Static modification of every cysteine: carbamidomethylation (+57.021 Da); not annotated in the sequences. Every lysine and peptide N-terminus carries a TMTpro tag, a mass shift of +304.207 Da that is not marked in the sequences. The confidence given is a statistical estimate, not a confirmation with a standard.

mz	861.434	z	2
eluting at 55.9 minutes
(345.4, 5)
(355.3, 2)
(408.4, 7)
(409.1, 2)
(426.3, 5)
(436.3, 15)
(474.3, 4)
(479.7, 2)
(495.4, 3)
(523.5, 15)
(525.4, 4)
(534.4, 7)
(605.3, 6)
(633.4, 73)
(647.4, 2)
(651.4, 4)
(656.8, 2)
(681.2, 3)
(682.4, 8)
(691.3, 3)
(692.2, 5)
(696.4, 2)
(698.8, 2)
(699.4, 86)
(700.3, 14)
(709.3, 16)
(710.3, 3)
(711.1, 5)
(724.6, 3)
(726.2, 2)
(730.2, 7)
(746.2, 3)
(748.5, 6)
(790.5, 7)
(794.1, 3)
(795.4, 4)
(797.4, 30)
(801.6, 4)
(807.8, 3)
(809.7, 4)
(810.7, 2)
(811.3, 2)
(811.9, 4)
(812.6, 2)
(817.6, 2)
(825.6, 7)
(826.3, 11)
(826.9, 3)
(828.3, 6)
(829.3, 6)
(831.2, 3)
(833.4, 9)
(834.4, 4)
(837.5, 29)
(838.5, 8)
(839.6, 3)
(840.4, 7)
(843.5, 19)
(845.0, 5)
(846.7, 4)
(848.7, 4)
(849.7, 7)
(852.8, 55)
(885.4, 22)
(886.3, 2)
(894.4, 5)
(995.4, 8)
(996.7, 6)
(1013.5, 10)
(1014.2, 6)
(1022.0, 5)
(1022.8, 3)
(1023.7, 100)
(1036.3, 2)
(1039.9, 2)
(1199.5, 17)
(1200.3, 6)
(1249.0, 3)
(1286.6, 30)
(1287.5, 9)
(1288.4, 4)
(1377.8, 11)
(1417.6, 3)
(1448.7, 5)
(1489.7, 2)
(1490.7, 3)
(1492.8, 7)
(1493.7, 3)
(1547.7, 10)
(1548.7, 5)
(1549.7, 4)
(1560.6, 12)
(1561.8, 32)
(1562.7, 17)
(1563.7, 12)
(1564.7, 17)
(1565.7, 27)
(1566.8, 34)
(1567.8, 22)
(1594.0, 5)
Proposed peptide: MSWQGEPQEAVR - firm, 99%
Molecular formula: C68[13C]7H117N19[15N]2O23S; Theoretical neutral mass: 1720.8527 Da; Matched intensity: 48%; Cleavages seen: 10 of 11; Taxon: Homo sapiens; Order not shown by the fragments: P7-Q8
Ion assignments:
1023.7  b6+
699.4  y6+
852.8  precursor-H2O++
1286.6  y11+
837.5  b4+
885.4  y8+
1199.5  y10+
709.3  b3+
436.3  b1+
523.5  b2+
700.3  y6+ iso1
1377.8  b9+
1013.5  y9+
1547.7  b11+
1287.5  y11+ iso1
682.4  y6-NH3+
838.5  b4+ iso1
995.4  y9-H2O+ or a6+
408.4  a1+
828.3  y7+
345.4  y3+
1548.7  b11+ iso1
1448.7  b10+
894.4  b5+
474.3  y4+
495.4  a2+
691.3  b3-H2O+
710.3  b3+ iso1
886.3  y8+ iso1

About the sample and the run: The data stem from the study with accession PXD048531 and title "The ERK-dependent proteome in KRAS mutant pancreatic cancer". Sample: Homo sapiens. Experimental condition: material: cultured cells; health: pancreatic ductal adenocarcinoma (KRAS mutant); extract: total peptides (global proteome); multiplexed conditions: SCH772984 1 uM vs vehicle (DMSO), 1 h and 24 h; fraction: 16. The enzyme used for digestion was trypsin. For these measurements the instrument was Orbitrap Fusion Lumos and fragmentation was done by CID. Fragments were measured at unit resolution, so match them within 0.5 m/z.